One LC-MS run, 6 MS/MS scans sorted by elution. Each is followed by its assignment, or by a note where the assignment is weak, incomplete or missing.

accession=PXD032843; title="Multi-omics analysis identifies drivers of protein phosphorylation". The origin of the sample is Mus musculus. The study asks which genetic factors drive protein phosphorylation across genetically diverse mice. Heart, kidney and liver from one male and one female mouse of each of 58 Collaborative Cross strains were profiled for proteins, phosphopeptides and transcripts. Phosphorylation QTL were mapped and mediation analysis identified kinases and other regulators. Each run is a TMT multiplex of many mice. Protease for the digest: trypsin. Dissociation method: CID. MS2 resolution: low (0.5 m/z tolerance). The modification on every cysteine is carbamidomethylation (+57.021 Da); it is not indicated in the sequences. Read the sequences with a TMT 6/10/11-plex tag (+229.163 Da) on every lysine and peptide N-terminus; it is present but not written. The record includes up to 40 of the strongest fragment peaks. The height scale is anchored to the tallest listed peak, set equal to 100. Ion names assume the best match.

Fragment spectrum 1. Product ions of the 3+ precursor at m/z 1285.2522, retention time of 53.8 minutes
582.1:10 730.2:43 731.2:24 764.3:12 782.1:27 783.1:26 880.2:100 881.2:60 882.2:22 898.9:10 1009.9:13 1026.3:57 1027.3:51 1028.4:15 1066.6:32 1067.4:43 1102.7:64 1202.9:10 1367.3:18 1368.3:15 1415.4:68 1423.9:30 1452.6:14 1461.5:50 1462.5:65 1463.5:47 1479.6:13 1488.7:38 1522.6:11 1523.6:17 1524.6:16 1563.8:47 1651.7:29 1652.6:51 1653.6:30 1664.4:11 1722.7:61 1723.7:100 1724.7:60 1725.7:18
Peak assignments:
730.2 → b5+
731.2 → b5+ iso1
782.1 → y8-H3PO4+ or y15-H3PO4++
880.2 → y8+
881.2 → y8+ iso1
1026.3 → b8+
1066.6 → y20++
1461.5 → y13+
1522.6 → b13+
1651.7 → b14+
1722.7 → b15+
Best candidate: DGQAEPAQPEQAAEAPAESSAQPNQLEPGASS[Phospho]PER
Confidence: 70%
Other candidates: DGQAEPAQPEQAAEAPAESSAQPNQLEPGAS[Phospho]SPER (20%)
The site of the modification is ambiguous.

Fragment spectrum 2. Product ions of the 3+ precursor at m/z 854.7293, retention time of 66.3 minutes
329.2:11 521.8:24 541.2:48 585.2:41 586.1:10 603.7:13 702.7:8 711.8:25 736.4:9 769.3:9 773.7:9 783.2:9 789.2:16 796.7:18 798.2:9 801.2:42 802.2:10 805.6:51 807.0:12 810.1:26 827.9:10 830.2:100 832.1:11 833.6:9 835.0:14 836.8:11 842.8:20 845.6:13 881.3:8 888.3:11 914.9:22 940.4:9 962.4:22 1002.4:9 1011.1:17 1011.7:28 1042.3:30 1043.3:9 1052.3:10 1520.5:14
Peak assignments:
329.2 → y3+
521.8 → y10++
541.2 → y5+
585.2 → b4+
603.7 → b11-H3PO4++
711.8 → b13-H3PO4++
769.3 → b6+
783.2 → y7-H2O+
789.2 → b15-H3PO4++
801.2 → y7+
802.2 → y7+ iso1
881.3 → b16++ or b17-H3PO4++
888.3 → y8+
940.4 → y19-H3PO4++
962.4 → b18-H3PO4++
1002.4 → b18-H2O++
1011.1 → b19-H3PO4++
1011.7 → b18++
1042.3 → y10+
1043.3 → y10+ iso1
1052.3 → b9+
1520.5 → b13+
Best candidate: ANGLPSGPET[Phospho]ASEPGSPYPDGPR
Confidence: 50%
Other candidates: ANGLPSGPETAS[Phospho]EPGSPYPDGPR (25%); ANGLPS[Phospho]GPETASEPGSPYPDGPR (15%)
The site of the modification is ambiguous.

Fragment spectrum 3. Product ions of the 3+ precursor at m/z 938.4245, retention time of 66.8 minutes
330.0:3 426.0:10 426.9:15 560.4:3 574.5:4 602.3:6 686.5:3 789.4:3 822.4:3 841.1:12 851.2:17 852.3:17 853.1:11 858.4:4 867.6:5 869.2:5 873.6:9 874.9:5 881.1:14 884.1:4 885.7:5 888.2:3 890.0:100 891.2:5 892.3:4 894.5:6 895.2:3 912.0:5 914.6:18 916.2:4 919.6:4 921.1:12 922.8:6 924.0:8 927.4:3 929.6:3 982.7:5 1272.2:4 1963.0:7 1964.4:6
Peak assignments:
426.0 → y6++
560.4 → y3+
574.5 → y9++
789.4 → b5+
851.2 → y6+
869.2 → b14-H3PO4++
888.2 → b6+
914.6 → y15-H3PO4++
Best candidate: EDLSDVT[Phospho]DEDT[Phospho]GPAQPPPPSK
Confidence: 70%
Other candidates: EDLS[Phospho]DVT[Phospho]DEDTGPAQPPPPSK (10%); EDLS[Phospho]DVTDEDT[Phospho]GPAQPPPPSK (10%)
The site of the modification is ambiguous.

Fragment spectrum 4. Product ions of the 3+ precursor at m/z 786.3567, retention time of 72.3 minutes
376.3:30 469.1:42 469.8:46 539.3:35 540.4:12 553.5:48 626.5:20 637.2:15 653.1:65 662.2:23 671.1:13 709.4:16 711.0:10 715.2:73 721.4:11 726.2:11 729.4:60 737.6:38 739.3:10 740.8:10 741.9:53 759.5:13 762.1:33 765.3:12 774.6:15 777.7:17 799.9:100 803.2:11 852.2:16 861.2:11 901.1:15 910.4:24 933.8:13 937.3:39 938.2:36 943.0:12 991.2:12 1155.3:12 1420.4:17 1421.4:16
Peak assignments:
376.3 → y1+
469.1 → y5++
539.3 → y2+
540.4 → y2+ iso1
553.5 → y7++
626.5 → b10-H3PO4++ or b9++
637.2 → y8++
662.2 → b11-H3PO4++
711.0 → b11++
759.5 → b12++
803.2 → b6-H3PO4+
861.2 → b14-H3PO4++
910.4 → b14++
937.3 → y5+
991.2 → b15++
1420.4 → b11+
1421.4 → b11+ iso1
Best candidate: TTS[Phospho]TSNPSS[Phospho]PAPDWYK
Confidence: 20%
Other candidates: TTSTS[Phospho]NPSS[Phospho]PAPDWYK (15%); TTST[Phospho]SNPSS[Phospho]PAPDWYK (10%); TT[Phospho]STSNPSS[Phospho]PAPDWYK (10%); something unlisted (45%)
The site of the modification is ambiguous.

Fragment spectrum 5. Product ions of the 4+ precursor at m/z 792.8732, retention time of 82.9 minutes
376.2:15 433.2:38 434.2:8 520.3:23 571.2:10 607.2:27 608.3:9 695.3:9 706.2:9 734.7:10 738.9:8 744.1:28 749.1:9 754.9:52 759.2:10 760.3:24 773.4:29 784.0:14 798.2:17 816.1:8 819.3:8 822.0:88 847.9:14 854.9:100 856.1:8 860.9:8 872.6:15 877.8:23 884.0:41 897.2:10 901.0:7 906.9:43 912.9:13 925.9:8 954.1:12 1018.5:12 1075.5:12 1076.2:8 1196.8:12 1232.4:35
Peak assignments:
376.2 → y1+
433.2 → y2+
434.2 → y2+ iso1
520.3 → y3+
607.2 → y4+
608.3 → y4+ iso1
706.2 → y5+
738.9 → b8++
760.3 → y6-NH3+
860.9 → b10++
954.1 → b12++
1018.5 → b13++
1075.5 → b14++ or a5+
1196.8 → b16++
1232.4 → b17++ or b18-H3PO4++
Best candidate: SKFDS[Phospho]DEEDEDAENLEAVSSGK
Confidence: 70%
Other candidates: S[Phospho]KFDSDEEDEDAENLEAVSSGK (30%)
The site of the modification is ambiguous.

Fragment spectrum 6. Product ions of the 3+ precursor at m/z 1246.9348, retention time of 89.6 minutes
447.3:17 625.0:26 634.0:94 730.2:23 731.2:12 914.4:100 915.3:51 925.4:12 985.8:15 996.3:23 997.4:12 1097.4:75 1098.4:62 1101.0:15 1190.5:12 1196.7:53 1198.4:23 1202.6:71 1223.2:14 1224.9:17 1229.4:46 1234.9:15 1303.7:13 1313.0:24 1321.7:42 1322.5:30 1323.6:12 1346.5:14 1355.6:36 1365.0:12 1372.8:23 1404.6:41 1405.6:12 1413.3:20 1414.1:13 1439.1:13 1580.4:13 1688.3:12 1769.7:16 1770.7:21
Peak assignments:
447.3 → y2+
625.0 → y11-H3PO4++ or y10++
634.0 → b4+
730.2 → y5+
731.2 → y5+ iso1
914.4 → y7+
915.3 → y7+ iso1
925.4 → b6+
985.8 → y18++
996.3 → b7+
1097.4 → b8+
1098.4 → b8+ iso1
1101.0 → b21-H2O++
1196.7 → b23++
1229.4 → y24++
1313.0 → y26-NH3++ or y26-H2O++
1321.7 → y26++
1346.5 → y11+
1413.3 → b27++
1769.7 → b16+
1770.7 → b16+ iso1
Best candidate: AYLGYQATPSGSSGSLSTSSSSSPPGT[Phospho]PSPADAK
Confidence: 65%
Other candidates: AYLGYQATPSGSSGSLSTSSSSS[Phospho]PPGTPSPADAK (10%); AYLGYQATPSGSSGSLSTSSSSSPPGTPS[Phospho]PADAK (5%); something unlisted (20%)
The site of the modification is ambiguous.